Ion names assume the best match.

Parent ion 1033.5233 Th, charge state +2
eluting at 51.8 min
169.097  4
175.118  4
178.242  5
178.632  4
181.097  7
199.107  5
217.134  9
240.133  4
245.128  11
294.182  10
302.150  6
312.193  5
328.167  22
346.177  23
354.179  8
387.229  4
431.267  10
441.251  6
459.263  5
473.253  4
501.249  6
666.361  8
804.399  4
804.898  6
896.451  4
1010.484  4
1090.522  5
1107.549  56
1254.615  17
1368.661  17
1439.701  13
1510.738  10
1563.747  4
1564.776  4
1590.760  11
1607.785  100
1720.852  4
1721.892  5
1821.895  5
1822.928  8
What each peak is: 175.118 y1 +R; 666.361 y5; 896.451 y7 +TE; 1010.484 y8 +N; 1107.549 y9 +P; 1254.615 y10 +F; 1368.661 y11 +N; 1439.701 y12 +A; 1510.738 y13 +A; 1607.785 y14 +P; 804.399 y14²⁺; 1720.852 y15 +L; 1821.895 y16 +T; 245.128 b2 +FP; 346.177 b3 +T; 459.263 b4 +L; 1090.522 y9-NH3; 1590.760 y14-NH3; 328.167 b3-H2O; 441.251 b4-H2O; 217.134 a2; 431.267 a4; 169.097 internal-PA; 181.097 internal-PT-H2O; 199.107 internal-PT; 240.133 internal-PAA; 294.182 internal-PTL-H2O; 312.193 internal-PTL; 354.179 internal-PAAN; 501.249 internal-PAANF; 804.898 y14²⁺ isotope
Proposed peptide: FPTLPAANFPNTETLYNR
Conf.: very high, 99%
PTMs: none
Molecular formula: C95H140N24O28
Calculated monoisotopic mass: 2065.0269 Da
Explained intensity: 90%
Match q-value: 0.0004
Residues the ladder does not order: F1-P2, T12-E13, T14-N17

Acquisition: In terms of species, the sample is from Pyropia haitanensis. The sample: material: thalli; treatment: hydrated (control). The enzyme used for digestion was trypsin. Instrument and fragmentation method: Orbitrap Fusion Lumos, HCD.